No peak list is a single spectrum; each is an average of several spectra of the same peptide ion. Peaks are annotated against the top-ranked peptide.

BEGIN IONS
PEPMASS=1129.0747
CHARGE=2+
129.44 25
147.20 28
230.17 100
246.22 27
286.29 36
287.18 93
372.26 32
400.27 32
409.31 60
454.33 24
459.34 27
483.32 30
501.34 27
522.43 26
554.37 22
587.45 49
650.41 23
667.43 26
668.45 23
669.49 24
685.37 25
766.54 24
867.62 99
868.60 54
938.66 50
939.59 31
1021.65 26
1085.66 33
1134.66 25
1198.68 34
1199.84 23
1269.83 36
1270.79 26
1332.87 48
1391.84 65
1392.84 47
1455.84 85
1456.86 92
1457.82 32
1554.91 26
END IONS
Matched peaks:
- 147.20: y1
- 230.17: b2
- 246.22: y2
- 287.18: b3
- 372.26: a4
- 400.27: b4
- 409.31: y3
- 483.32: b5-H2O
- 501.34: b5
- 522.43: y4
- 669.49: y5
- 685.37: b7-H2O
- 867.62: y7
- 868.60: y7 isotope
- 938.66: y8
- 939.59: y8 isotope
- 1085.66: y9
- 1198.68: y10
- 1199.84: y10 isotope
- 1269.83: y11
- 1270.79: y11 isotope
- 1455.84: y13
- 1456.86: y13 isotope
- 1554.91: y14
Leading candidate: NDGITTTVGEALM[+15.9949]APTFIYVK (prob. 99%)
Monoisotopic mass: 2256.1348 Da | Matched intensity: 68% | Order not shown by the fragments: N1-D2, G9-E10, P15-T16

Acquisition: The sample analysed here came from Zea mays. Which fragmentation method? HCD. MS2 resolution: low (0.5 m/z tolerance).